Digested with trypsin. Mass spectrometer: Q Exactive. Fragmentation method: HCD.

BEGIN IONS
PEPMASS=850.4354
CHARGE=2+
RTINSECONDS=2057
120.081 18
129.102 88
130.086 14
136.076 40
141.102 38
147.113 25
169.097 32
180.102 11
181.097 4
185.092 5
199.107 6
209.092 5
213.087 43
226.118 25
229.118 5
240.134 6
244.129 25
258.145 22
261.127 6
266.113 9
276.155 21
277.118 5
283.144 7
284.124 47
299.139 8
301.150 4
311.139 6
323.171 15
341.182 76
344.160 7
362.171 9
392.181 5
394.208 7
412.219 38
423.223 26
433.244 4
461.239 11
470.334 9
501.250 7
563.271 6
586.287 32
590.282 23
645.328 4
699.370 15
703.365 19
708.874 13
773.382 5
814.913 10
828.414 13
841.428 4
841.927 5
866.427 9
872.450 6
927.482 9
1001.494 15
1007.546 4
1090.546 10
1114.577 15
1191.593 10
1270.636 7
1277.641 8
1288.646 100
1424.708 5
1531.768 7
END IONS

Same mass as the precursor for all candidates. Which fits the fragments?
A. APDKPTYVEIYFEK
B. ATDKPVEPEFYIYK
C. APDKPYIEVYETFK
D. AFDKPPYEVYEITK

Candidate A: APDKPTYVEIYFEK. Matched ions (b and y): 23 for A, 2 for B, 9 for C and 2 for D.

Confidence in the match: 99%
Ions assigned:
120.081 → imm. F
129.102 → y1-H2O
130.086 → y1-NH3
136.076 → imm. Y
141.102 → a2
147.113 → y1
169.097 → b2
181.097 → int PT-H2O
185.092 → int PD-CO
199.107 → int PT
213.087 → int PD
229.118 → int VE
244.129 → int DK
258.145 → y2-H2O
266.113 → b3-H2O
276.155 → y2
277.118 → int FE
283.144 → int YF-CO
284.124 → b3
311.139 → int YF
341.182 → int PDK
344.160 → int PTY-H2O
362.171 → int PTY
392.181 → int YVE
394.208 → b4-H2O
412.219 → b4
423.223 → y3
461.239 → int PTYV
501.250 → b9 2+
586.287 → y4
590.282 → int PTYVE
699.370 → y5
703.365 → int PTYVEI
708.874 → y11 2+
773.382 → b7
814.913 → y13 2+
828.414 → y6
841.428 → prec-H2O 2+
841.927 → prec-H2O 2+ iso1
872.450 → b8
927.482 → y7
1001.494 → b9
1090.546 → y8
1114.577 → b10
1191.593 → y9
1270.636 → y10-H2O
1277.641 → b11
1288.646 → y10
1424.708 → b12
1531.768 → y12